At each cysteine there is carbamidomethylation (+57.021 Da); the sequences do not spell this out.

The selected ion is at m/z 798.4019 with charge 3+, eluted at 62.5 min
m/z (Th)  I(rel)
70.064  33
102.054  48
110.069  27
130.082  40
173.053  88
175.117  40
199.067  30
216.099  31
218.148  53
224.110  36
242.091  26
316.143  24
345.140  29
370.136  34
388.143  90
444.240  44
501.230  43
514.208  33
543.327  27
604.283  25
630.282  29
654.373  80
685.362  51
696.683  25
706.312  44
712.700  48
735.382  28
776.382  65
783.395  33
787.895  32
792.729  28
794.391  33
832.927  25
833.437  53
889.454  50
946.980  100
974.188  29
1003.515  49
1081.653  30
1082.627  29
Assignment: DGSQLDLLSVHETSQEPLPEAK (fairly confident)
Formula: C102H165N27O39; Monoisotopic mass: 2392.1758 Da; Precursor mass error: +3.4 ppm; Bond coverage: 9 of 21; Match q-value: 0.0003; Stretches of unproven order: D1-G2, S3-Q4, S9-E16, P17-L18, P19-E20, A21-K22
Peaks accounted for: Imm-P 70.064, Imm-E 102.054, Imm-H 110.069, b2 173.053, y2 218.148, internal SQE 345.140, b4-H2O 370.136, b4 388.143, y4 444.240, b5 501.230, y6 654.373, y14 2+ 776.382, parent-NH3 3+ 792.729, y15 2+ 832.927, y16 2+ 889.454, y17 2+ 946.980, y18 2+ 1003.515

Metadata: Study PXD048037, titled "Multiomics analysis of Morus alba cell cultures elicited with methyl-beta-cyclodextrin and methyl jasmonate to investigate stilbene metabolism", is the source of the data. Species sampled: Morus alba. Recorded for this sample: material: suspension culture cells; extract: total protein, phenol extraction, tryptic digest. Protease used: trypsin. Instrument: 6550 iFunnel Q-TOF LC/MS, CID.